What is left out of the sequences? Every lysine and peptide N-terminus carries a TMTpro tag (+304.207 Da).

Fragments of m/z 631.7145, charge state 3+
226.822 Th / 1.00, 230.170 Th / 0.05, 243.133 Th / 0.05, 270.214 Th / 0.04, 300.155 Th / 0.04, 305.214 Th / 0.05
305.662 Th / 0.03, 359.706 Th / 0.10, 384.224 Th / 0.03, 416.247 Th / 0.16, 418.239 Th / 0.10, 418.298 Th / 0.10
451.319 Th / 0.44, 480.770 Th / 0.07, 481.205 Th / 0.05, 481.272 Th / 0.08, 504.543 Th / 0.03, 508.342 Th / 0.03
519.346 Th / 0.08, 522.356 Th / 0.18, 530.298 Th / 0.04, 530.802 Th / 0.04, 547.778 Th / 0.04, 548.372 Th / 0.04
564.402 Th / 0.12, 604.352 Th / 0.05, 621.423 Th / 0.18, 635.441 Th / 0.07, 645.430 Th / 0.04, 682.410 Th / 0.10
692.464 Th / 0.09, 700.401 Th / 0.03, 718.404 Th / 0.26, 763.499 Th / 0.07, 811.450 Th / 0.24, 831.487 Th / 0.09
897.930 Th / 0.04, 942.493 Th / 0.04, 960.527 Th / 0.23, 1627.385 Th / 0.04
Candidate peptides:
1) LNEGLEVAAAGLK [confident]
Modifications: only the fixed ones | Intensity explained: 36% | Bonds covered: 9 of 12 | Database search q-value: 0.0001 | From protein: Uncharacterized protein (Bd0225, Q6MR73) | Organism: Bdellovibrio bacteriovorus | Measured neutral mass: 1892.122 Da
Assignments:
226.822 Th / 1.00 [?], 230.170 Th / 0.05 [?], 243.133 Th / 0.05 [?], 270.214 Th / 0.04 [?], 300.155 Th / 0.04 [int. EGL], 305.214 Th / 0.05 [tag ion]
305.662 Th / 0.03 [?], 359.706 Th / 0.10 [?], 384.224 Th / 0.03 [?], 416.247 Th / 0.16 [?], 418.239 Th / 0.10 [?], 418.298 Th / 0.10 [b1]
451.319 Th / 0.44 [y1], 480.770 Th / 0.07 [?], 481.205 Th / 0.05 [?], 481.272 Th / 0.08 [?], 504.543 Th / 0.03 [?], 508.342 Th / 0.03 [?]
519.346 Th / 0.08 [?], 522.356 Th / 0.18 [?], 530.298 Th / 0.04 [?], 530.802 Th / 0.04 [?], 547.778 Th / 0.04 [?], 548.372 Th / 0.04 [?]
564.402 Th / 0.12 [y2], 604.352 Th / 0.05 [?], 621.423 Th / 0.18 [y3], 635.441 Th / 0.07 [?], 645.430 Th / 0.04 [?], 682.410 Th / 0.10 [?]
692.464 Th / 0.09 [y4], 700.401 Th / 0.03 [?], 718.404 Th / 0.26 [b4], 763.499 Th / 0.07 [y5], 811.450 Th / 0.24 [?], 831.487 Th / 0.09 [b5]
897.930 Th / 0.04 [?], 942.493 Th / 0.04 [?], 960.527 Th / 0.23 [b6], 1627.385 Th / 0.04 [?]
Apparently also in the isolation window: TIYEMTSELAK (3+), giving b2 519.346 | y2 522.356 | y3 635.441 | b3 682.410 | b4 811.450 | b5 942.493

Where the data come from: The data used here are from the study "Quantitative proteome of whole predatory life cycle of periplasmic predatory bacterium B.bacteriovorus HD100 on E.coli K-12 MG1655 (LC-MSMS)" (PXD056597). The origin of the sample is Bdellovibrio bacteriovorus HD100. Recorded for this sample: strain: HD100 and K-12 MG1655; material: cell pellet; genotype: wild type; medium: Ca/HEPES buffer. Enzyme: trypsin. The experiment used Orbitrap Fusion Lumos as its mass spectrometer.